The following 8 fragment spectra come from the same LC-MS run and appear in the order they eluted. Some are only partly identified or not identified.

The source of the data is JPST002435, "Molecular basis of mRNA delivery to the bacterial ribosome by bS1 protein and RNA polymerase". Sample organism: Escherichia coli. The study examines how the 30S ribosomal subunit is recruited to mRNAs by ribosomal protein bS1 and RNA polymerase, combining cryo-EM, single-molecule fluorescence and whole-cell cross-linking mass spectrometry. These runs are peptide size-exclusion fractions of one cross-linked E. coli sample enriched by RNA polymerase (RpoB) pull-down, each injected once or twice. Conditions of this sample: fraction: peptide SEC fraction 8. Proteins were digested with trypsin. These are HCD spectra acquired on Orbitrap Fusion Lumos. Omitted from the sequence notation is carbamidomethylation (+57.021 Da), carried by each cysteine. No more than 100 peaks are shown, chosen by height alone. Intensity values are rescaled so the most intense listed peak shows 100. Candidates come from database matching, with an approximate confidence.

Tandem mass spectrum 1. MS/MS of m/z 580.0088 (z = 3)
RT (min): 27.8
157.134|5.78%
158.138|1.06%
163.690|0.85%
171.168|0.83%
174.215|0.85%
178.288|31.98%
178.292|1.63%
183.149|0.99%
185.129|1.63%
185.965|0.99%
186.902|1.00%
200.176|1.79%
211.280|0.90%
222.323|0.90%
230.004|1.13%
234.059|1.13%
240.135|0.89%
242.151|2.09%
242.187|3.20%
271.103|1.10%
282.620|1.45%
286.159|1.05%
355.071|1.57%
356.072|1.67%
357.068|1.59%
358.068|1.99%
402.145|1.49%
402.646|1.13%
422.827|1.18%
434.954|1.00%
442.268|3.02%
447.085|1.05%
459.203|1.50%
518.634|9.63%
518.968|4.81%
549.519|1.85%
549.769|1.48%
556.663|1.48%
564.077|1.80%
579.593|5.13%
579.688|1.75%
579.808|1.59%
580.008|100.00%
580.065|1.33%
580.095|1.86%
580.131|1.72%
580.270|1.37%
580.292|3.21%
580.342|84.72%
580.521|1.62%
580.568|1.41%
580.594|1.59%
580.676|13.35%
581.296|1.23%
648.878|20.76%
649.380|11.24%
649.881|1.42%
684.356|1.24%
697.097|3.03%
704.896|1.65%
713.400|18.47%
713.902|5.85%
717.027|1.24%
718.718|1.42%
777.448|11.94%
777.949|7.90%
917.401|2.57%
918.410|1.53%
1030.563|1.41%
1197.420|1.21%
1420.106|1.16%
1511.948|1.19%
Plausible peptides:
* ALKEPAR[+14.0157]PMVAIVGGSK (prob. 0.30)
Labelled peaks: y13 2+ 648.878, y14 2+ 713.400, y15 2+ 777.448, y15 3+ 518.634, b2 185.129, b4 442.268, a2 157.134, p 3+ 580.008, a2 isotope 158.138, y15 3+ isotope 518.968, y13 2+ isotope 649.380, y13 2+ 2nd isotope 649.881, y14 2+ isotope 713.902, y15 2+ isotope 777.949

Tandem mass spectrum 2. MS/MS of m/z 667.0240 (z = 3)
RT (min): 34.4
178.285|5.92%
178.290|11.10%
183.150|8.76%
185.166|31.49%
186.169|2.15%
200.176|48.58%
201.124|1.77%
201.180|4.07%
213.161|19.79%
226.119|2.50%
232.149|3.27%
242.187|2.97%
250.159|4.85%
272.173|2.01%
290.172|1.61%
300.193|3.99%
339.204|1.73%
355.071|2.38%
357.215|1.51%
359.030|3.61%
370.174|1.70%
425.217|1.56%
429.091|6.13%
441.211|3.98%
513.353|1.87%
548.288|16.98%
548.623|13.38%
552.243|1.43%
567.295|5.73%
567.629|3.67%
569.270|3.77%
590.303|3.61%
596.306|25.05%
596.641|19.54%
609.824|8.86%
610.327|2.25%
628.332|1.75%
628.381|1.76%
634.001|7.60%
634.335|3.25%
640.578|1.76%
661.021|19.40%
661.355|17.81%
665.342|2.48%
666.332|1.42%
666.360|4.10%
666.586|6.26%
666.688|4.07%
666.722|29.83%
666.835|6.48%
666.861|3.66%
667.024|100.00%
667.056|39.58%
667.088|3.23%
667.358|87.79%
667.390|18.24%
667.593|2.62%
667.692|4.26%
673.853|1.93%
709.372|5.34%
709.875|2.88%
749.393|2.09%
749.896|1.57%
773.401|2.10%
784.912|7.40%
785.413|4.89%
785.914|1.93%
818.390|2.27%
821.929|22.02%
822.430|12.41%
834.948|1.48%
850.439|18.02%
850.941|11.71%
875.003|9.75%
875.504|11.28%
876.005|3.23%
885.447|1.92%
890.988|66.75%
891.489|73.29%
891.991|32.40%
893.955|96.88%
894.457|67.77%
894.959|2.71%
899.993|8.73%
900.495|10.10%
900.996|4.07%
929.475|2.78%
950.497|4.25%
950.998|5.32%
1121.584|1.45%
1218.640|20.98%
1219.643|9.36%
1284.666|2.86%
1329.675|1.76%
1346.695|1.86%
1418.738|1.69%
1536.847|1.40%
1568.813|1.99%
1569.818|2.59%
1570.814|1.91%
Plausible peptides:
* VLSGPQAQPAGDKAEFIE[+14.0157]K (prob. 0.90)
Precursor mass error: +4.0 ppm
Share of listed intensity explained: 56%
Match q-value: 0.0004
Protein's organism: Escherichia coli
Labelled peaks: y2 290.172, y10 1121.584, y11 1218.640, y11 2+ 609.824, y12 1346.695, y12 2+ 673.853, y13 2+ 709.372, y14 2+ 773.401, y15 2+ 821.929, y16 2+ 850.439, y16 3+ 567.295, y17 2+ 893.955, y17 3+ 596.306, y18 2+ 950.497, y18 3+ 634.001, b2 213.161, b3 300.193, b4 357.215, y12-NH3 1329.675, y12-NH3 2+ 665.342, y17-NH3 2+ 885.447, b4-H2O 339.204, a2 185.166, p-H2O 3+ 661.021, p 3+ 667.024, LS internal 201.124, PQ internal 226.119, SGPQ internal 370.174, PQAQ internal 425.217, a2 isotope 186.169, y16 3+ isotope 567.629, y17 3+ isotope 596.641, y11 2+ isotope 610.327, y18 3+ isotope 634.335, p-H2O 3+ isotope 661.355, p 3+ isotope 667.358, p 3+ 2nd isotope 667.692, y13 2+ isotope 709.875, y15 2+ isotope 822.430, y16 2+ isotope 850.941, y17 2+ isotope 894.457, y17 2+ 2nd isotope 894.959, y18 2+ isotope 950.998, y11 isotope 1219.643

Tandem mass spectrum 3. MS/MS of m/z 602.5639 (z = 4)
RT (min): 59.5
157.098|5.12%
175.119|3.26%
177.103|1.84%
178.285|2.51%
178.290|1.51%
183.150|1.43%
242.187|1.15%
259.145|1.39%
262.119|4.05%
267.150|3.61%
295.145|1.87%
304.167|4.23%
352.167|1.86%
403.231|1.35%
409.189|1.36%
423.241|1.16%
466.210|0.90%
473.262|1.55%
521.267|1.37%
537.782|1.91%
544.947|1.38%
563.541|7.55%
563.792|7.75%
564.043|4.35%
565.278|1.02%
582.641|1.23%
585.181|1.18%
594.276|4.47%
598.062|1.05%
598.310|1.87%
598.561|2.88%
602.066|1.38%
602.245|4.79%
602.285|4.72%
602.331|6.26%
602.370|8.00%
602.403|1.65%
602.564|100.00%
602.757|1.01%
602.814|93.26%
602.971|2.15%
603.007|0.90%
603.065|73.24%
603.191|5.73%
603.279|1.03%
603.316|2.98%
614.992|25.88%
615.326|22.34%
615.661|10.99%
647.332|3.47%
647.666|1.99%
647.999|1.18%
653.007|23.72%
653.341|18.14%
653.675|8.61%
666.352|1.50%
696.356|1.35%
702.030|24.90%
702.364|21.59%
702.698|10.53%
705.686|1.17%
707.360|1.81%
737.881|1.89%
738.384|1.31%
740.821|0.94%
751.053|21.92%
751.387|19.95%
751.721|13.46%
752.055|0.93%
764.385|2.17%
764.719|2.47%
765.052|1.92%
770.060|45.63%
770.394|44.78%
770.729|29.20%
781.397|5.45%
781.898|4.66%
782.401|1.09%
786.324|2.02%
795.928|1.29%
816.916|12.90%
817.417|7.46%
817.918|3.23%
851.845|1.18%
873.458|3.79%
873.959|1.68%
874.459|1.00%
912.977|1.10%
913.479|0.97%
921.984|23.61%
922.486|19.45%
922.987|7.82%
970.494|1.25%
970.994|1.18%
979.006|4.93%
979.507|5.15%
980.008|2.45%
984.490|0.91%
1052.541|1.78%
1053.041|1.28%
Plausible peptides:
* VGFFNPIASE[+14.0157]KEEGTRLDLDR (prob. 0.80)
* VGFFNPIASEKE[+14.0157]EGTRLDLDR (prob. 0.05)
Positional isomers that this scan does not fully resolve.
Protein's organism: Escherichia coli
Labelled peaks (best match): y1 175.119, y3 403.231, y8 2+ 473.262, y9 2+ 537.782, y11 2+ 666.352, y12 2+ 737.881, y13 2+ 781.397, y13 3+ 521.267, y14 2+ 816.916, y14 3+ 544.947, y15 2+ 873.458, y15 3+ 582.641, y16 2+ 921.984, y16 3+ 614.992, y17 2+ 979.006, y17 3+ 653.007, y18 2+ 1052.541, y18 3+ 702.030, y19 3+ 751.053, y19 4+ 563.541, y20 3+ 770.060, b2 157.098, b3 304.167, b5 565.278, y16-H2O 2+ 912.977, y17-NH3 2+ 970.494, p-H2O 4+ 598.062, p-NH3 4+ 598.310, p 4+ 602.564, FN internal 262.119, FF-CO internal 267.150, FF internal 295.145, GFF internal 352.167, FFN internal 409.189, GFFN internal 466.210, y19 4+ isotope 563.792, y19 4+ 2nd isotope 564.043, p-NH3 4+ isotope 598.561, p 4+ isotope 602.814, p 4+ 2nd isotope 603.065, p 4+ 3rd isotope 603.316, y16 3+ isotope 615.326, y16 3+ 2nd isotope 615.661, y17 3+ isotope 653.341, y17 3+ 2nd isotope 653.675, y18 3+ isotope 702.364, y18 3+ 2nd isotope 702.698, y12 2+ isotope 738.384, y19 3+ isotope 751.387, y19 3+ 2nd isotope 751.721, y19 3+ 3rd isotope 752.055, y20 3+ isotope 770.394, y20 3+ 2nd isotope 770.729, y13 2+ isotope 781.898, y13 2+ 2nd isotope 782.401, y14 2+ isotope 817.417, y14 2+ 2nd isotope 817.918, y15 2+ isotope 873.959, y15 2+ 2nd isotope 874.459, y16-H2O 2+ isotope 913.479, y16 2+ isotope 922.486, y16 2+ 2nd isotope 922.987, y17-NH3 2+ isotope 970.994, y17 2+ isotope 979.507, y17 2+ 2nd isotope 980.008, y18 2+ isotope 1053.041

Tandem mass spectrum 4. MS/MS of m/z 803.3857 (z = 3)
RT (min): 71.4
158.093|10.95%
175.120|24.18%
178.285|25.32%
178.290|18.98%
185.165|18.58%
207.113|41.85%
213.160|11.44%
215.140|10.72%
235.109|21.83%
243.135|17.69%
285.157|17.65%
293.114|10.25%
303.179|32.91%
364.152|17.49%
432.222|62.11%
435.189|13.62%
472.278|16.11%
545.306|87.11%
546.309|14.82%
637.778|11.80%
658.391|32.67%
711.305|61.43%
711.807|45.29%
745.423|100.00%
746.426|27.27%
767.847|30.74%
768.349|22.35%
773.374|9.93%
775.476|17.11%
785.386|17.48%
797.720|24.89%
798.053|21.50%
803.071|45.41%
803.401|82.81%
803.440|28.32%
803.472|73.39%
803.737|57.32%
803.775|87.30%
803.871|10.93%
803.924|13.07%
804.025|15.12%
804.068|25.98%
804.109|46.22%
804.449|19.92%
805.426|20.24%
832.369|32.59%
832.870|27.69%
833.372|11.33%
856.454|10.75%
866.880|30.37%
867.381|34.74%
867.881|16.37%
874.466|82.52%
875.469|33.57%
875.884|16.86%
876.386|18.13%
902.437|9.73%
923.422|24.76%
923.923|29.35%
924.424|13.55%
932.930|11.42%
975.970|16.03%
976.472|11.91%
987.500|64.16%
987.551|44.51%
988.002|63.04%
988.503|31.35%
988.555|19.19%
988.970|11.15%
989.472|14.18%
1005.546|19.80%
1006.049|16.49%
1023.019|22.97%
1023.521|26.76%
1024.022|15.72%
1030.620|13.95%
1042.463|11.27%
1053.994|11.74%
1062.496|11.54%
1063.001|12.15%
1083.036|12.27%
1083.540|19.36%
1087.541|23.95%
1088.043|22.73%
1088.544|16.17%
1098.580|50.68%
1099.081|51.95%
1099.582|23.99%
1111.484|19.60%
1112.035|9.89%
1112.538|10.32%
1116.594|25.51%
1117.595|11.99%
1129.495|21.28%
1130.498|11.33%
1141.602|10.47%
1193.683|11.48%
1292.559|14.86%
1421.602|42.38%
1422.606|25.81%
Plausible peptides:
* NAVE[+14.0157]NHFDTSYELESLLEQR (prob. 0.60)
* NAVENHFD[+14.0157]TSYELESLLEQR (prob. 0.25)
Positional isomers that this scan does not fully resolve.
Protein's organism: Escherichia coli
Labelled peaks (best match): y1 175.120, y2 303.179, y3 432.222, y4 545.306, y5 658.391, y6 745.423, y7 874.466, y8 987.551, y9 1116.594, y17 2+ 1062.496, y18 2+ 1112.035, b3 285.157, b9 1042.463, b10 1129.495, b11 1292.559, b12 1421.602, b12 2+ 711.305, b13 2+ 767.847, b14 2+ 832.369, b15 2+ 875.884, b17 2+ 988.970, y7-H2O 856.454, y9-H2O 1098.580, y17-NH3 2+ 1053.994, b10-H2O 1111.484, b11-H2O 2+ 637.778, b15-H2O 2+ 866.880, b16-H2O 2+ 923.422, a2 158.093, VE[+14.0157]-CO internal 215.140, VE[+14.0157] internal 243.135, YE internal 293.114, FDT internal 364.152, y4 isotope 546.309, b12 2+ isotope 711.807, y6 isotope 746.426, b13 2+ isotope 768.349, b14 2+ isotope 832.870, b14 2+ 2nd isotope 833.372, b15-H2O 2+ isotope 867.381, b15-H2O 2+ 2nd isotope 867.881, y7 isotope 875.469, b15 2+ isotope 876.386, b16-H2O 2+ isotope 923.923, b16-H2O 2+ 2nd isotope 924.424, y8 isotope 988.555, b17 2+ isotope 989.472, y17 2+ isotope 1063.001, y9-H2O isotope 1099.582, y18 2+ isotope 1112.538, y9 isotope 1117.595, b10 isotope 1130.498, b12 isotope 1422.606

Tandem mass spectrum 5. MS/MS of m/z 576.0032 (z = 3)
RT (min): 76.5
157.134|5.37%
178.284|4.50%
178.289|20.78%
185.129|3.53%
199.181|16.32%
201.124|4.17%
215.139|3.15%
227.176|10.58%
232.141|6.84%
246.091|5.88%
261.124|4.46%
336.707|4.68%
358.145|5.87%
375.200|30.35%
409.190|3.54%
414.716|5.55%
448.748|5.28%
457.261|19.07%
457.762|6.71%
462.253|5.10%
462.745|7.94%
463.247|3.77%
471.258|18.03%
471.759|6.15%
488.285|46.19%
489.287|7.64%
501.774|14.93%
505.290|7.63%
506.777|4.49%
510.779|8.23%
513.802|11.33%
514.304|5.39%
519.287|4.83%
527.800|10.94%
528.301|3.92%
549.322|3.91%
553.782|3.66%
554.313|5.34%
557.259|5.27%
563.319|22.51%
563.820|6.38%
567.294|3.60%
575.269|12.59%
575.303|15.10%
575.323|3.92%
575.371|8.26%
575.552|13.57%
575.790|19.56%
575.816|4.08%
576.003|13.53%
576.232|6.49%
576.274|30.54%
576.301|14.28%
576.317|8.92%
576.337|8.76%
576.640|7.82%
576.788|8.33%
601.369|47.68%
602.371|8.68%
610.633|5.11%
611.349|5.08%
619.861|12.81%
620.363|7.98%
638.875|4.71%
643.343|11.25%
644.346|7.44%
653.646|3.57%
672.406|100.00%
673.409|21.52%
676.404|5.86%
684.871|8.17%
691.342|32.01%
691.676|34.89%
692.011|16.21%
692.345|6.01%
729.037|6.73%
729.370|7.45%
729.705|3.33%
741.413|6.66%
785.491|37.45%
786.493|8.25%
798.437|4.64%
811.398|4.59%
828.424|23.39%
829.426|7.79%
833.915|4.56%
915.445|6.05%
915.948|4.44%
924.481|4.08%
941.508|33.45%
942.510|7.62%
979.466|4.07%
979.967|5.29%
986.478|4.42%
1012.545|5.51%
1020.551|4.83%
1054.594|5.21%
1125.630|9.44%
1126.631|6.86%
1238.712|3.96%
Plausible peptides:
* LKGNTGE[+14.0157]NLLALLE[+14.0157]GR (prob. 0.85)
Precursor mass error: +5.4 ppm
Share of listed intensity explained: 55%
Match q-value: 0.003
Protein's organism: Escherichia coli
Labelled peaks: y2 232.141, y3 375.200, y4 488.285, y5 601.369, y6 672.406, y6 2+ 336.707, y7 785.491, b8 828.424, b8 2+ 414.716, b9 941.508, b9 2+ 471.258, b10 1054.594, b10 2+ 527.800, b11 1125.630, b11 2+ 563.319, b12 1238.712, b12 2+ 619.861, b13 2+ 676.404, y15-NH3 2+ 798.437, b8-NH3 811.398, b9-NH3 924.481, b9-H2O 2+ 462.253, b9-NH3 2+ 462.745, b10-NH3 2+ 519.287, b11-H2O 2+ 554.313, b12-NH3 2+ 611.349, p 3+ 576.003, LA-CO internal 157.134, LA internal 185.129, LL-CO internal 199.181, LL internal 227.176, b9-NH3 2+ isotope 463.247, b9 2+ isotope 471.759, y4 isotope 489.287, b10 2+ isotope 528.301, b11 2+ isotope 563.820, y5 isotope 602.371, b12 2+ isotope 620.363, y6 isotope 673.409, y7 isotope 786.493, b8 isotope 829.426, b9 isotope 942.510, b11 isotope 1126.631

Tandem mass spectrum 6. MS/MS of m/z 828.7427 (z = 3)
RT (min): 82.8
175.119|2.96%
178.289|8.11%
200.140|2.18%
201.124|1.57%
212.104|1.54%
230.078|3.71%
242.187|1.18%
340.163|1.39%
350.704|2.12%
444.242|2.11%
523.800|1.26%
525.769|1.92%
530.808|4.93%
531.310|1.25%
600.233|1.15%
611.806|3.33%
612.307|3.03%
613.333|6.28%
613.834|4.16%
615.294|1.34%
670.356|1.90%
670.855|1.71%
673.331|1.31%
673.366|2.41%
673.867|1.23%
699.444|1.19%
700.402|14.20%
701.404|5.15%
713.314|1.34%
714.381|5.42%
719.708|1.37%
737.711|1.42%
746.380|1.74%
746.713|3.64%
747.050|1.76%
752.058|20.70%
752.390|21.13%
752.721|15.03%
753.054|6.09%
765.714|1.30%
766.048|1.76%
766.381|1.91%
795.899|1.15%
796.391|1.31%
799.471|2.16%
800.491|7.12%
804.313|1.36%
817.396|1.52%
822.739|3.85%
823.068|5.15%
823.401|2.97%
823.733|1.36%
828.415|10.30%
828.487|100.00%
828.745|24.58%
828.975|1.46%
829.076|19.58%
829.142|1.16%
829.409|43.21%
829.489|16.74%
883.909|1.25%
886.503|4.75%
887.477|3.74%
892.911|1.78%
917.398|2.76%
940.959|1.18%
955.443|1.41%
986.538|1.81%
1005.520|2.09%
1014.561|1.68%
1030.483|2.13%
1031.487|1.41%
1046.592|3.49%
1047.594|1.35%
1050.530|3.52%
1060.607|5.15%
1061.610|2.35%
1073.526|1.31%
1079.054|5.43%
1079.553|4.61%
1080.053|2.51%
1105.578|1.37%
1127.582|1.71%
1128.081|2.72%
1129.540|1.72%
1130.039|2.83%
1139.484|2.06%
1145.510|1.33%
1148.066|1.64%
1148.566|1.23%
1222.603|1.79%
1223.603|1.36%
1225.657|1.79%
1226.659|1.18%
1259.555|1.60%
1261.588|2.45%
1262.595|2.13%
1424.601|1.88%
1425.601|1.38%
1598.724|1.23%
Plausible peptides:
* DNPPQDLIDLNPNQSVPTLVDR + an aluminium ion in place of three protons (+23.958 Da) (site open) (prob. 0.90)
Protein's organism: Escherichia coli
Labelled peaks: y1 175.119, y6 700.402, y6 2+ 350.704, y7 799.471, y8 886.503, y9 1014.561, y11 1225.657, y11 2+ 613.333, y12 2+ 670.356, y20 2+ 1128.081, b2 230.078, b7 804.313, b8 917.398, b10 1145.510, b11 1259.555, p-H2O 3+ 822.739, p 3+ 828.745, PNQ internal 340.163, y11 2+ isotope 613.834, y12 2+ isotope 670.855, y6 isotope 701.404, p-H2O 3+ isotope 823.068, p-H2O 3+ 2nd isotope 823.401, p-H2O 3+ 3rd isotope 823.733, p 3+ isotope 829.076, p 3+ 2nd isotope 829.409, y11 isotope 1226.659

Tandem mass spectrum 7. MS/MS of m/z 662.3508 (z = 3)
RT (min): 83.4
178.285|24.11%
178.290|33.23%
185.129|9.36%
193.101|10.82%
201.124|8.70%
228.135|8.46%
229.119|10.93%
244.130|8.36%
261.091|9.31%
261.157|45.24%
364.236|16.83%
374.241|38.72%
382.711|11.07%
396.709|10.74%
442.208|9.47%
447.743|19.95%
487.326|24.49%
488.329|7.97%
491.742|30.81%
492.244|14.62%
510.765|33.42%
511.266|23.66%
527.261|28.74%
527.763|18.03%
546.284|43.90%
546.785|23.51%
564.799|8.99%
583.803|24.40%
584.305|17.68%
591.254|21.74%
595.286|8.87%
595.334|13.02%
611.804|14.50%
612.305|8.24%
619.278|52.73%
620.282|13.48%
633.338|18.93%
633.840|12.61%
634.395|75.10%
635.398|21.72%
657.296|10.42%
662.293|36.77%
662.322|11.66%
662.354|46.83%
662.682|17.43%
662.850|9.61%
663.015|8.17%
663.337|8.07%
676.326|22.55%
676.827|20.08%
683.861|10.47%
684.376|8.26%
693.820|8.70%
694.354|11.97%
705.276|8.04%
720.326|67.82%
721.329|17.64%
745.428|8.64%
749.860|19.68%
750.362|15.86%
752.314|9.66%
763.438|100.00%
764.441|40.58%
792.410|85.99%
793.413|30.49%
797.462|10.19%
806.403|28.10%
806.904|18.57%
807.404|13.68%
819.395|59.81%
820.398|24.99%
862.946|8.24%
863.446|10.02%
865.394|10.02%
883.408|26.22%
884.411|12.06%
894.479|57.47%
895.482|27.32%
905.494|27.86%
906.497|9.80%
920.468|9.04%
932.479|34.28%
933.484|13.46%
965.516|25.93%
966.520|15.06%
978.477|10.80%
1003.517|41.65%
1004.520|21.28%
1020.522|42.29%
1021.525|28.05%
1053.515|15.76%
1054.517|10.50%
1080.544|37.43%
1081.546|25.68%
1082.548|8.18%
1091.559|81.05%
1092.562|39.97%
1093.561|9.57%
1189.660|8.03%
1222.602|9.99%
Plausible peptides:
* IIHPMGE[+14.0157]IDAMEFLINK (prob. 0.85)
Precursor mass error: +7.2 ppm
Share of listed intensity explained: 58%
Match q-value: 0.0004
Protein's organism: Escherichia coli
Labelled peaks: y2 261.157, y3 374.241, y4 487.326, y5 634.395, y6 763.438, y7 894.479, y7 2+ 447.743, y8 965.516, y9 1080.544, b3 364.236, b7 792.410, b7 2+ 396.709, b8 905.494, b9 1020.522, b9 2+ 510.765, b10 1091.559, b10 2+ 546.284, b11 1222.602, b11 2+ 611.804, b12 2+ 676.326, b13 2+ 749.860, b14 2+ 806.403, b15 2+ 862.946, y2-NH3 244.130, y6-H2O 745.428, ID-CO internal 201.124, IN internal 228.135, ID internal 229.119, ME internal 261.091, PMGE[+14.0157]ID internal 657.296, y4 isotope 488.329, b9 2+ isotope 511.266, b10 2+ isotope 546.785, b11 2+ isotope 612.305, y5 isotope 635.398, b12 2+ isotope 676.827, b13 2+ isotope 750.362, y6 isotope 764.441, b7 isotope 793.413, b14 2+ isotope 806.904, b14 2+ 2nd isotope 807.404, b15 2+ isotope 863.446, y7 isotope 895.482, b8 isotope 906.497, y8 isotope 966.520, b9 isotope 1021.525, y9 isotope 1081.546, y9 2nd isotope 1082.548, b10 isotope 1092.562, b10 2nd isotope 1093.561

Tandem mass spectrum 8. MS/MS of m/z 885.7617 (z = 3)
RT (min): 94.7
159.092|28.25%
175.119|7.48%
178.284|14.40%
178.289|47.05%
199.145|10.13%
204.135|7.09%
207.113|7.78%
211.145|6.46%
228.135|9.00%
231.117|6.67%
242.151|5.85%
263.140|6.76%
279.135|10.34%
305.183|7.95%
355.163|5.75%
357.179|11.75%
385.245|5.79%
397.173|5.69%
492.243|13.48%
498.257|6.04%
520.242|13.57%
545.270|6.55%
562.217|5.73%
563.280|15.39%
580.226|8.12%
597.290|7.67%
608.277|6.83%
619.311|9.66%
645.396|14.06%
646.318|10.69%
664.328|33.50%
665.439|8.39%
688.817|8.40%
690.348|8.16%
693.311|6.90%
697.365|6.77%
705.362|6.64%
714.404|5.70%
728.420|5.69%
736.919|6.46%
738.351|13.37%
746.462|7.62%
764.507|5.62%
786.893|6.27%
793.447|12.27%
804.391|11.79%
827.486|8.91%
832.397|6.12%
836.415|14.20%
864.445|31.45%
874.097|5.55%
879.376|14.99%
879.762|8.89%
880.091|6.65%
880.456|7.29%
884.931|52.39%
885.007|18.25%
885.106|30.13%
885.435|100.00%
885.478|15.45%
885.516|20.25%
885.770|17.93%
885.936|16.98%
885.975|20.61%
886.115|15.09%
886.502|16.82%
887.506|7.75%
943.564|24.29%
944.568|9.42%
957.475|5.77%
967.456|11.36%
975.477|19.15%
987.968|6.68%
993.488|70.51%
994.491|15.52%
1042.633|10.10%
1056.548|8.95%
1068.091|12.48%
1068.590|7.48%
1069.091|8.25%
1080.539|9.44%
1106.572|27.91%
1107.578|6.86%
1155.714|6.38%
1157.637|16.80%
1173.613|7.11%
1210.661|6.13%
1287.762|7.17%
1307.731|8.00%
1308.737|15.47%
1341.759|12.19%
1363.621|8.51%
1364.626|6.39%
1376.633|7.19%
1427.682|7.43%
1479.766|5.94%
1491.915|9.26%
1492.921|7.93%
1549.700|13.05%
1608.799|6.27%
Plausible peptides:
* VQEYVANYIN[-17.0265]ADWIESLTATSER (prob. 0.65)
Labelled peaks: y1 175.119, y4 492.243, y5 563.280, y6 664.328, y8 864.445, y9 993.488, y10 1106.572, b2 228.135, b3 357.179, b4 520.242, b5 619.311, b6 690.348, b7 804.391, b8 967.456, b9 1080.539, b12 1363.621, b13 1549.700, y5-H2O 545.270, y6-H2O 646.318, y9-H2O 975.477, p-H2O 3+ 879.762, IN[-17.0265]AD internal 397.173, W immonium 159.092, p-H2O 3+ isotope 880.091, y9 isotope 994.491, y10 isotope 1107.578, b12 isotope 1364.626